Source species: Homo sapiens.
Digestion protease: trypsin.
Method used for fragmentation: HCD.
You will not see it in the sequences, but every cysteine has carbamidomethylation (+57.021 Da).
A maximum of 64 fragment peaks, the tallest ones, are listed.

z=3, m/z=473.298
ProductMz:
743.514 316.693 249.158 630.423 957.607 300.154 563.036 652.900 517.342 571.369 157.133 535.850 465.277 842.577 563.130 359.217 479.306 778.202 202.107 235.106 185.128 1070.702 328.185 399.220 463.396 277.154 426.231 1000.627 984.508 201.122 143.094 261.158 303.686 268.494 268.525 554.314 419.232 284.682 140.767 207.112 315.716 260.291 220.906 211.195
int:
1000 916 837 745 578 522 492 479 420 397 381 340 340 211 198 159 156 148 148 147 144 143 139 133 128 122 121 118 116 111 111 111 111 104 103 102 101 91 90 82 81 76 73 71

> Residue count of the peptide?
12 residues long.

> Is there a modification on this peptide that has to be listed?
No, none.

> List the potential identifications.
  LYALDVLLTRLK: confident, 99%

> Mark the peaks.
m/z 743.514: y6+
m/z 249.158: a2+
m/z 630.423: y5+
m/z 957.607: y8+
m/z 300.154: internal-ALD
m/z 652.900: y11++
m/z 517.342: y4+
m/z 571.369: y10++
m/z 157.133: internal-AL-CO
m/z 535.850: y9++
m/z 842.577: y7+
m/z 479.306: y8++
m/z 235.106: internal-YA
m/z 185.128: internal-AL
m/z 1070.702: y9+
m/z 328.185: internal-LDV
m/z 277.154: b2+
m/z 207.112: internal-YA-CO
m/z 315.716: y5++